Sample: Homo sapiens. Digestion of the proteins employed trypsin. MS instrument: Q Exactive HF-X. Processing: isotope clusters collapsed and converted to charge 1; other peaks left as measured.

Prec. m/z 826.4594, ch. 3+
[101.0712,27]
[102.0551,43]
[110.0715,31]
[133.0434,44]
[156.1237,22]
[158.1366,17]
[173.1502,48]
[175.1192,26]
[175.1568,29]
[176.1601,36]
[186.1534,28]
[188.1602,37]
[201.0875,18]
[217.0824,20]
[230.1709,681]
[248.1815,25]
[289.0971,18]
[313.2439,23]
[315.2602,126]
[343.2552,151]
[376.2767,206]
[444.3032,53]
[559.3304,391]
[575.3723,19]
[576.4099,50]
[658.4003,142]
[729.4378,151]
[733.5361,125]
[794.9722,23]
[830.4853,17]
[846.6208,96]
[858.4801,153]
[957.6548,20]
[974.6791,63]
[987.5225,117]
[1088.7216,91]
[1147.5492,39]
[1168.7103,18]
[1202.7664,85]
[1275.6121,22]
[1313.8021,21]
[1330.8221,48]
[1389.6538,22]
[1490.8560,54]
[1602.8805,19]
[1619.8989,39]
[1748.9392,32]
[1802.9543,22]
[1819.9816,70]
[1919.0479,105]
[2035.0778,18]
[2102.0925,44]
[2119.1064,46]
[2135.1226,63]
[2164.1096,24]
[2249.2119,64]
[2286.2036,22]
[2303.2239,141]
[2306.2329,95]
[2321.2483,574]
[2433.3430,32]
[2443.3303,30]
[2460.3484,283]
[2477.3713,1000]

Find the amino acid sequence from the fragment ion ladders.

Precursor neutral mass is 2476.356 Da (m/z 826.4594, charge state 3+).

y series | from C-terminus | start H2O + H+ (19.018):
y1 376.2767: +357.2589 = K(+229.16)
y2 733.5361: +357.2594 = K(+229.16)
y3 846.6208: +113.0847 = L/I
y4 974.6791: +128.0583 = Q
y5 1088.7216: +114.0425 = N
y6 1202.7664: +114.0448 = N
y7 1330.8221: +128.0557 = Q
y8 1490.8560: +160.0339 = C(+57.02)
y9 1619.8989: +129.0429 = E
y10 1748.9392: +129.0403 = E
y11 1819.9816: +71.0424 = A
y12 1919.0479: +99.0663 = V
y14 2135.1226: +216.0747 = a gap, perhaps D + T, or E + S
From the final y ion to the whole peptide (MH+): 342.24 = L/I with the terminal +229.16

Starting from a proton (1.007), the b series reads from the N-terminus:
b1 343.2552: +342.2479 = L/I with the terminal +229.16
b2 444.3032: +101.0480 = T
b3 559.3304: +115.0272 = D
b4 658.4003: +99.0699 = V
b5 729.4378: +71.0375 = A
b6 858.4801: +129.0423 = E
b7 987.5225: +129.0424 = E
b8 1147.5492: +160.0267 = C(+57.02)
b9 1275.6121: +128.0629 = Q
b10 1389.6538: +114.0417 = N
b? 2102.0925: +712.4387 = residues not identified by this step
From: last b ion; to: whole peptide (MH+ - H2O); difference: 357.26 = K(+229.16)

The peptide in the match is [+229.1629]-LTDVAEEC[+57.0215]QNNQLK[+229.1629]K[+229.1629], at 2476.356 Da by calculation. The mass differences alone cannot distinguish L from I.

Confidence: 0.99
Peak labels: 376.2767 y1, 733.5361 y2, 846.6208 y3, 974.6791 y4, 1088.7216 y5, 1202.7664 y6, 1330.8221 y7, 1490.8560 y8, 1619.8989 y9, 1748.9392 y10, 1819.9816 y11, 1919.0479 y12, 2135.1226 y14, 343.2552 b1, 444.3032 b2, 559.3304 b3, 658.4003 b4, 729.4378 b5, 858.4801 b6, 987.5225 b7, 1147.5492 b8, 1275.6121 b9, 1389.6538 b10, 2102.0925 b14, 957.6548 y4-NH3, 1313.8021 y7-NH3, 1602.8805 y9-NH3, 1802.9543 y11-NH3, 315.2602 a1, 830.4853 a6, 2477.3713 precursor, 201.0875 internal AE, 217.0824 internal TD, 289.0971 internal C[+57.0215]Q, 101.0712 Imm-Q, 102.0551 Imm-E, 133.0434 Imm-C(cam), 230.1709 whole tag